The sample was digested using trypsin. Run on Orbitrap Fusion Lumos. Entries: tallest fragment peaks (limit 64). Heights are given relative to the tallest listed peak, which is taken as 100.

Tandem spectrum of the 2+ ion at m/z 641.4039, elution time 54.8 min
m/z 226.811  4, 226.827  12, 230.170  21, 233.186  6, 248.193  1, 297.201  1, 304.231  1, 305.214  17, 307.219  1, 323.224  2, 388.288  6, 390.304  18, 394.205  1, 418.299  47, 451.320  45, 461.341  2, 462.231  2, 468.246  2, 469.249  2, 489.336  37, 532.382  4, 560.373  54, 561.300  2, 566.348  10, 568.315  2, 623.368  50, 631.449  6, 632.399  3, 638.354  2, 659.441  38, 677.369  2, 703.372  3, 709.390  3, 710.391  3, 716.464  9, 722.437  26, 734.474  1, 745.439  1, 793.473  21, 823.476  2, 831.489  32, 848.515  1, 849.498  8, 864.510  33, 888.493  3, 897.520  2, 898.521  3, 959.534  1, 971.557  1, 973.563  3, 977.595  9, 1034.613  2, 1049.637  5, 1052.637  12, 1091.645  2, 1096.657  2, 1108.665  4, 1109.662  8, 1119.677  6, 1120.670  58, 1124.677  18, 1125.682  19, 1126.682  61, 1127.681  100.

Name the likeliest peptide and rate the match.
1) (+304.21)-LAAVGDK(+304.21), 0.99

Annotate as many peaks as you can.
305.214	intact tag
390.304	a1
418.299	b1
451.320	y1
461.341	a2
489.336	b2
532.382	a3
560.373	b3
566.348	y2
623.368	y3
631.449	a4
632.399	prec-H2O(2+)
659.441	b4
716.464	b5
722.437	y4
793.473	y5
831.489	b6
864.510	y6

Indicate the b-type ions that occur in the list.
b1, b2, b3, b4, b5 and b6.